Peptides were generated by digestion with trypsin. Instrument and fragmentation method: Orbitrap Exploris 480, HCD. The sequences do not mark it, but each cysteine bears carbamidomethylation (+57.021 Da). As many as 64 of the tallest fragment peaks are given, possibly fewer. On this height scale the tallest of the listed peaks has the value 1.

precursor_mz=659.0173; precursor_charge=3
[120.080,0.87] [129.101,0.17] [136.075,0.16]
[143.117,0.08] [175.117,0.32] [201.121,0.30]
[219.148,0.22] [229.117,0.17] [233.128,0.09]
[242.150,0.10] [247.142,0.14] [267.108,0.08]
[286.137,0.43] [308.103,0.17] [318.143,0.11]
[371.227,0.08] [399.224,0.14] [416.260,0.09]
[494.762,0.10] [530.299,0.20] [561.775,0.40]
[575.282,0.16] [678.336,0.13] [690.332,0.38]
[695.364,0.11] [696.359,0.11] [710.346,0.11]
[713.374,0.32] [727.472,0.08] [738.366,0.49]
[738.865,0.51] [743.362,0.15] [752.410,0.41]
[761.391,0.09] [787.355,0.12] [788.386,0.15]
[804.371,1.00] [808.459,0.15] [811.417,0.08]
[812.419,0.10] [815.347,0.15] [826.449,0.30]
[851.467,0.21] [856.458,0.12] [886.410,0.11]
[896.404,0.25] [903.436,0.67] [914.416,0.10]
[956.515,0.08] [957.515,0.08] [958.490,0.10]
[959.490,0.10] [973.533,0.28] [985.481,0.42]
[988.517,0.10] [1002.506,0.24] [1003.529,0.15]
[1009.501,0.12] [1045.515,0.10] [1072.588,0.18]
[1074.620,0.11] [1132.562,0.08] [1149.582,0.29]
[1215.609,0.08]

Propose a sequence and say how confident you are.
EKLDNLIFVVNCNLQR (prob. 99%)

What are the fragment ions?
Imm-F	120.080
y1	175.117
internal-LD-28	201.121
internal-FV-28	219.148
internal-LD	229.117
internal-LQ	242.150
internal-FV	247.142
b3	371.227
y3-17	399.224
y3	416.260
y4	530.299
y9^2	575.282
y5	690.332
b6-18	695.364
b6-17	696.359
b6	713.374
y6-17	787.355
y6	804.371
b7-18	808.459
b7	826.449
y7-17	886.410
y7	903.436
b8-17	956.515
b8-17 M+1	957.515
b8	973.533
y8-17	985.481
y8	1002.506
b9	1072.588
y9-17	1132.562
y9	1149.582

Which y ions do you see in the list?
y1, y3, y4, y5, y6, y7, y8 and y9.

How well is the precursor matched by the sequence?
Calculation gives m/z 659.0192, hence an error of -2.8 ppm.

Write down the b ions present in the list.
b3, b6, b7, b8 and b9.